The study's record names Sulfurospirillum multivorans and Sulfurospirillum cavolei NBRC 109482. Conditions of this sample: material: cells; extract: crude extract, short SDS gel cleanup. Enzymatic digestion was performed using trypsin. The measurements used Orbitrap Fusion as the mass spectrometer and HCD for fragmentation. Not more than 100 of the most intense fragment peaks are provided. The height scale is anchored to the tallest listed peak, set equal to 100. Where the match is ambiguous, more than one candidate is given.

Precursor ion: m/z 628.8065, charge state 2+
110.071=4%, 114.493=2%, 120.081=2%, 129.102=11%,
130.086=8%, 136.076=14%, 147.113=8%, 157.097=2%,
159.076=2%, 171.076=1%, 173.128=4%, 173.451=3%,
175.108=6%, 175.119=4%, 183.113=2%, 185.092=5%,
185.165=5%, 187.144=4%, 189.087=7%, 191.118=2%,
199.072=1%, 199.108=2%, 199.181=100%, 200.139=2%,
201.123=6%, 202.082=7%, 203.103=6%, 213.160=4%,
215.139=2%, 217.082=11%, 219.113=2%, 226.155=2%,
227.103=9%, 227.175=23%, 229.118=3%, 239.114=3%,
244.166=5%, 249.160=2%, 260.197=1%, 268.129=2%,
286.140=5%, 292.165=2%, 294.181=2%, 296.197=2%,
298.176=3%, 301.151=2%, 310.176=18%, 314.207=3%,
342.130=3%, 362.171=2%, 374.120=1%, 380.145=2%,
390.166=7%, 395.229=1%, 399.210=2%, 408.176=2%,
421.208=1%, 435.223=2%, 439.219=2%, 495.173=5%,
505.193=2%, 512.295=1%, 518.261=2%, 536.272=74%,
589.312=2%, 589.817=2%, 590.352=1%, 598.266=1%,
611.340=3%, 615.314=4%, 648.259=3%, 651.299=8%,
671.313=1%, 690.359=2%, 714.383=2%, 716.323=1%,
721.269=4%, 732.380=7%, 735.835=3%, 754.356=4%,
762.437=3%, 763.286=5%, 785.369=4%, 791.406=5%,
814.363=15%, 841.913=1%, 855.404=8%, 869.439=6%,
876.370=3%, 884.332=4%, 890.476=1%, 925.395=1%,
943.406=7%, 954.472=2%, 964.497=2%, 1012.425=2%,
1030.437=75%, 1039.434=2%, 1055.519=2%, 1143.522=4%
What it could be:
* LISEYDPEYK: confident, 99%
PTMs: none | Chemical formula: C58H85N11O20 | Calculated mass: 1255.5972 Da | Precursor error: +1.0 ppm | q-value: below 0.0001 | Protein: PhoH family protein (SMUL_2614, A0AA86E0E3) | Organism: Sulfurospirillum multivorans | Precursor neutral mass: 1255.598 Da | Order not shown by the fragments: none
Annotated peaks: y1-H2O (129.102), y1-NH3 (130.086), immonium Y (136.076), y1 (147.113), internal IS-CO (173.128), internal IS-H2O (183.113), internal SE-CO (189.087), internal SE-H2O (199.072), internal PE-CO (199.108), a2 (199.181), internal IS (201.123), internal SE (217.082), internal PE (227.103), b2 (227.175), y2-H2O (292.165), b3-H2O (296.197), y2 (310.176), b3 (314.207), internal DPE (342.130), internal SEY (380.145), internal PEY (390.166), y3-H2O (421.208), y3 (439.219), internal SEYD (495.173), internal EYDP (505.193), y4-H2O (518.261), y4 (536.272), y5 (651.299), y6 (814.363), y7-H2O (925.395), y7 (943.406), y8-H2O (1012.425), y8 (1030.437), y9 (1143.522)